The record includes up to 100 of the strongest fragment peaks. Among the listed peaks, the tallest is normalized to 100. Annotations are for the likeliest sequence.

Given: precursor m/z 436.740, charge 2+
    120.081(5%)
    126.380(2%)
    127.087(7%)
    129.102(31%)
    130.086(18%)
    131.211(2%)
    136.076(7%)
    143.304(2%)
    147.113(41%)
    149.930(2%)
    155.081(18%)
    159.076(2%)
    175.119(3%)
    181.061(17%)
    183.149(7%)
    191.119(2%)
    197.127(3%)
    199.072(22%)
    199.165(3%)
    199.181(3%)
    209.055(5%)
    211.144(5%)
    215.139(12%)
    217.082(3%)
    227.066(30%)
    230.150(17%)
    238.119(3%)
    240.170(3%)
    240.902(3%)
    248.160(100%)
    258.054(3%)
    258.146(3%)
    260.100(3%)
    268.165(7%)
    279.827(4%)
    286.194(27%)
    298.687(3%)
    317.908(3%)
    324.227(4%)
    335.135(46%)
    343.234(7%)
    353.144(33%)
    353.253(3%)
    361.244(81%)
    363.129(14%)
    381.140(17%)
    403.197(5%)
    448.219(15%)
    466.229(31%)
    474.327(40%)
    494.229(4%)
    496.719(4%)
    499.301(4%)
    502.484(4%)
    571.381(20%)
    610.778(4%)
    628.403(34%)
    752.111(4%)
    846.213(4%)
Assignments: 147.113 y1 +K, 248.160 y2 +T, 361.244 y3 +L, 474.327 y4 +L, 571.381 y5 +P, 286.194 y5++, 628.403 y6 +G, 129.102 y1-H2O, 130.086 y1-NH3, 230.150 y2-H2O, 343.234 y3-H2O, 227.066 b2-H2O, 381.140 b4-H2O, 494.229 b5-H2O, 217.082 a2, 127.087 int. GP-CO, 155.081 int. GP, 183.149 int. PL-CO, 197.127 int. LT-H2O, 211.144 int. PL, 215.139 int. LT, 268.165 int. GPL, 324.227 int. PLL
Top candidate: EDGPLLTK (firm, 99%)
Monoisotopic mass: 871.4651 Da
Share of listed intensity explained: 66%
Cleavages seen: 6 of 7
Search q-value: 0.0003
Protein match: IMP dehydrogenase (THSYN_23450, A0A2K8UDF0)
Residues: 122-129
Protein's organism: Candidatus Thiodictyon
Neutral mass: 871.465 Da
Order not shown by the fragments: E1-D2

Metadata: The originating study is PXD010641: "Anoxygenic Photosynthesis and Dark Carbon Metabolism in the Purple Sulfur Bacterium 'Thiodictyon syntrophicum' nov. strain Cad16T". The specimen is from Candidatus Thiodictyon syntrophicum str. Cad16. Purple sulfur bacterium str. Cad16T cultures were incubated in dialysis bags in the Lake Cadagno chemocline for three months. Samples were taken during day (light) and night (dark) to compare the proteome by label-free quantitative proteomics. Experimental condition: strain: Cad16T; genome: GCA_002813775.1; material: cells from in situ dialysis bag culture; medium: autotrophic Pfennig's medium II; setting: Lake Cadagno chemocline, in situ. Peptides were generated by digestion with trypsin. The instrument was Q Exactive, and the fragmentation method was HCD.